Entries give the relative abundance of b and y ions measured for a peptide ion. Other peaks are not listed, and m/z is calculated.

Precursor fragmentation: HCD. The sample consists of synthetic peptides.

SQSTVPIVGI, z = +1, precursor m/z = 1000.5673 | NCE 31
132.102 2 y1
189.123 3 y2
216.098 21 b2
288.192 26 y3
303.130 6 b3
401.276 2 y4
404.178 6 b4
498.329 100 y5
503.246 8 b5
597.397 5 y6
713.383 3 b7
812.451 2 b8

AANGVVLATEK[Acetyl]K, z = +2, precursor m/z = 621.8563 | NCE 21
147.113 16 y1
257.124 6 b3
314.146 8 b4
317.218 8 y2
413.214 43 b5
512.283 15 b6
547.309 27 y4
550.819 18 y10++
618.346 39 y5
625.367 17 b7
696.404 7 b8
731.430 52 y6
830.498 100 y7
929.567 7 y8
986.588 16 y9
1096.600 6 b11
1100.631 5 y10

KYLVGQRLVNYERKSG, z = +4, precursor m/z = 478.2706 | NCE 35
163.071 5 y2
224.137 4 y4++
291.166 2 y3
292.166 3 b2
370.190 3 y6++
405.250 3 b3
423.253 3 b7++
427.212 2 y7++
447.267 6 y4
469.588 3 y12+++
476.746 1 y8++
479.795 2 b8++
502.611 11 y13+++
540.306 10 y14+++
540.639 9 b13+++
576.310 8 y5
586.351 3 b10++
594.660 7 y15+++
611.339 2 y10++
675.368 6 y11++
703.879 85 y12++
739.373 6 y6
753.413 100 y13++
809.955 20 y14++
810.454 18 b13++
853.416 6 y7

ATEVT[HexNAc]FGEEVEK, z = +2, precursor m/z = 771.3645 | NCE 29
147.113 6 y1
173.092 25 b2
276.155 10 y2
302.135 52 b3
375.224 12 y3
401.203 21 b4
419.203 2 y7++
504.266 36 y4
633.309 18 y5
690.330 100 y6
837.399 89 y7
1141.526 7 y8
1240.594 2 y9

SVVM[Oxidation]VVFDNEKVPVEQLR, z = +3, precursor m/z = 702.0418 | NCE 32
175.119 14 y1
187.108 30 b2
273.156 3 y4++
286.176 13 b3
288.203 2 y2
371.216 9 y6++
416.262 6 y3
433.212 8 b4
484.798 2 y8++
532.280 4 b5
545.304 7 y4
549.319 3 y9++
606.341 4 y10++
644.373 3 y5
663.854 6 y11++
737.388 19 y12++
741.425 100 y6
778.417 3 b7
786.923 27 y13++
836.457 29 y14++
840.494 24 y7
893.444 1 b8
909.975 15 y15++
959.509 7 y16++
968.589 10 y8
1097.631 5 y9
1211.674 5 y10
1326.701 5 y11
1473.770 7 y12
1572.838 2 y13
1671.906 1 y14

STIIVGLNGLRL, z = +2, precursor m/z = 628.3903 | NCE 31
189.087 10 b2
288.203 4 y2
302.171 41 b3
401.287 1 y3
415.255 30 b4
421.266 3 y8++
458.309 7 y4
477.808 1 y9++
514.324 4 b5
571.345 1 b6
572.352 16 y5
685.436 12 y6
742.457 100 y7
841.525 84 y8
954.609 38 y9
1067.693 7 y10

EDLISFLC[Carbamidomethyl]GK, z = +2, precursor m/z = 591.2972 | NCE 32
147.113 2 y1
204.134 8 y2
245.077 43 b2
358.161 25 b3
364.165 33 y3
471.245 1 b4
477.249 19 y4
624.317 19 y5
711.349 100 y6
824.433 26 y7
937.518 7 y8
1052.544 2 y9

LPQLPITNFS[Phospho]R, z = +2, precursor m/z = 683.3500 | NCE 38
175.119 6 y1
211.144 27 b2
339.203 100 b3
452.287 18 b4
914.413 19 y7

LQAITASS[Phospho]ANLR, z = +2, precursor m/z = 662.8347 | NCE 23
175.119 8 y1
242.150 78 b2
288.203 3 y2
313.187 74 b3
402.246 4 y3
426.271 29 b4
473.283 4 y4
506.745 3 y9++
527.319 8 b5
542.263 4 y10++
598.356 10 b6
606.293 12 y11++
640.281 8 y5
727.313 21 y6
798.351 29 y7
899.398 100 y8
1012.482 37 y9
1083.519 85 y10

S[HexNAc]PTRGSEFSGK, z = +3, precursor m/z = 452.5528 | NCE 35
147.113 75 y1
204.134 100 y2
291.166 55 y3
438.235 23 y4
484.743 5 y9++
533.270 20 y10++
711.331 6 y7
968.480 5 y9

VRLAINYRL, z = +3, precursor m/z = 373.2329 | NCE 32
132.102 4 y1
185.134 2 b3++
220.653 1 b4++
256.177 24 b2
288.203 9 y2
369.261 26 b3
440.298 100 b4
451.266 26 y3
553.382 11 b5
565.309 56 y4
667.425 2 b6
678.393 4 y5

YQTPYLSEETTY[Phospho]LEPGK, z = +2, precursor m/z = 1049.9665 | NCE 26
204.134 4 y2
292.129 51 b2
301.187 100 y3
393.177 45 b3
430.230 7 y4
543.314 5 y5
766.377 6 b6
786.343 5 y6
853.882 77 y14++
904.406 43 y15++
988.439 7 y8
1117.481 7 y9
1333.556 36 y11
1446.640 6 y12
1706.756 21 y14
1807.804 6 y15

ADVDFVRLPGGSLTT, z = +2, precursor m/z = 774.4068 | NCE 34
120.066 33 y1
187.071 50 b2
221.113 100 y2
286.140 24 b3
334.197 2 y3
401.167 40 b4
458.748 1 b8++
478.251 1 y5
507.274 3 b9++
548.235 24 b5
564.296 2 b11++
607.812 9 b12++
632.325 45 y7
647.304 7 b6
664.354 2 b13++
714.878 3 b14++
745.409 8 y8
803.405 85 b7
901.510 49 y9
916.489 50 b8
1000.579 40 y10
1013.541 3 b9
1070.563 9 b10
1127.584 18 b11
1147.647 21 y11
1214.616 66 b12
1262.674 24 y12
1327.700 30 b13
1361.742 4 y13
1428.748 2 b14

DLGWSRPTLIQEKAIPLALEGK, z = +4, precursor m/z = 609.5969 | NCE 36
147.113 33 y1
204.134 85 y2
229.118 92 b2
259.153 2 y5++
286.140 17 b3
333.177 32 y3
364.221 28 y7++
420.763 2 y8++
446.261 21 y4
472.219 3 b4
513.772 1 b9++
517.298 29 y5
520.329 5 y10++
630.382 9 y6
640.363 6 b17+++
655.389 16 y18+++
705.422 5 y13++
715.352 2 b6
717.416 14 y19+++
727.435 95 y7
736.423 100 y20+++
798.431 22 b14++
840.519 14 y8
854.973 2 b15++
861.014 3 y16++
982.581 2 y18++
1026.537 2 b9